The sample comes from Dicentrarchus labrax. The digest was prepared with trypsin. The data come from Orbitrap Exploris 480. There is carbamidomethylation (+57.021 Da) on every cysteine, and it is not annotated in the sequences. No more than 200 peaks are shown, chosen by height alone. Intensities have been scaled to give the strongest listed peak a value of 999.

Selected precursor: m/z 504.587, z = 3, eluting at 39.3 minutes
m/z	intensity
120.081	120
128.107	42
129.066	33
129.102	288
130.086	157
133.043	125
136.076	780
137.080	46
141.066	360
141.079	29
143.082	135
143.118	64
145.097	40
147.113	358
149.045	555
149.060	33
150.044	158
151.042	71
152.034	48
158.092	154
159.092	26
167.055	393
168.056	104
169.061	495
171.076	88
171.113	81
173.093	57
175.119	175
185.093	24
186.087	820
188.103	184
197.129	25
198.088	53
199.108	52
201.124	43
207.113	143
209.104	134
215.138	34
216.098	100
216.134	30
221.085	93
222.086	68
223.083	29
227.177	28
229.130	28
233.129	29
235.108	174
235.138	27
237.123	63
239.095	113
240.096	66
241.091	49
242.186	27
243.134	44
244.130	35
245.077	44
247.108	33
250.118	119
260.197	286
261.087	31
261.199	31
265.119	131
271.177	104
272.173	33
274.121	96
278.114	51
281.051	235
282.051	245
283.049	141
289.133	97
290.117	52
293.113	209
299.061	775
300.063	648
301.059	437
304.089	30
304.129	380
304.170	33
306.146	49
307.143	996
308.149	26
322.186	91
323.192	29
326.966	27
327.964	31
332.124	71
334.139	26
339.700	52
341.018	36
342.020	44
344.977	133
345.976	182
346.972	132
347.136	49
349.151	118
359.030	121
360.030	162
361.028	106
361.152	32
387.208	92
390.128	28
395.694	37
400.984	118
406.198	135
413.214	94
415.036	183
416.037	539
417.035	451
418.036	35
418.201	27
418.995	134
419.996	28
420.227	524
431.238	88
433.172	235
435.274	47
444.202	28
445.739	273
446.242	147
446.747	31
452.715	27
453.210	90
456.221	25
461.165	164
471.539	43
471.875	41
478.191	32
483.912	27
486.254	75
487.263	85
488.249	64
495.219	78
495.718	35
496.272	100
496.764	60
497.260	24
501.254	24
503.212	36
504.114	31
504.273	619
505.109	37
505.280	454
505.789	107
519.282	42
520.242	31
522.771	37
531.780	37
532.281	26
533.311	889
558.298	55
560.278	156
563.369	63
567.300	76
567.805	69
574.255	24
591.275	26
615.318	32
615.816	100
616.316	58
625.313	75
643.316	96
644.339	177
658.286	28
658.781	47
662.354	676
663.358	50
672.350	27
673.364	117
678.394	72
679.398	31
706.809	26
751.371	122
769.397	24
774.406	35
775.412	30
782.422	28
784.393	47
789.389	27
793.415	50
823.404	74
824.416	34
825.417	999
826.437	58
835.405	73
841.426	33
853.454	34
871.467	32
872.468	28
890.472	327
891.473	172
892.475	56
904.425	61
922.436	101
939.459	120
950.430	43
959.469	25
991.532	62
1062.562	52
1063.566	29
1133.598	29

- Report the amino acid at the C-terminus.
  It is arginine (R).

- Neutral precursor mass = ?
  Take the m/z, subtract 1.00728, multiply what remains by 3, and you get 1510.739 Da.

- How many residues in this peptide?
  13 residues long.

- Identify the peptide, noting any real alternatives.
  NTYAATPDDKIFR
Certainty: 99%

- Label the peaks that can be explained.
  Imm-F (120.08), Imm-Y (136.08), Imm-Y isotope (137.08), y1-NH3 (158.09), y1 (175.12), a2 (188.10), b2-H2O (198.09), b2 (216.10), y2 (322.19), y2 isotope (323.19), y5++ (339.70), b3-H2O (361.15), b4-NH3 (433.17), y3 (435.27), y7++ (445.74), y7++ isotope (446.24), y7++ 2nd isotope (446.75), y8-H2O++ (487.26), y9-H2O++ (522.77), y9++ (531.78), y9++ isotope (532.28), y10-H2O++ (558.30), y4 (563.37), y10++ (567.30), y10++ isotope (567.81), y5 (678.39), y5 isotope (679.40), y6 (793.42), y7 (890.47), y7 isotope (891.47), y7 2nd isotope (892.48), y8 (991.53), y9 (1062.56), y9 isotope (1063.57), y10 (1133.60)
Likely also present: AHISFSPTLEQQR/3 at m/z 505.26, with b2 (209.10), y3 (431.24), y4 (560.28), b6 (643.32), y5 (673.36), y6 (774.41), b8 (841.43), y7 (871.47)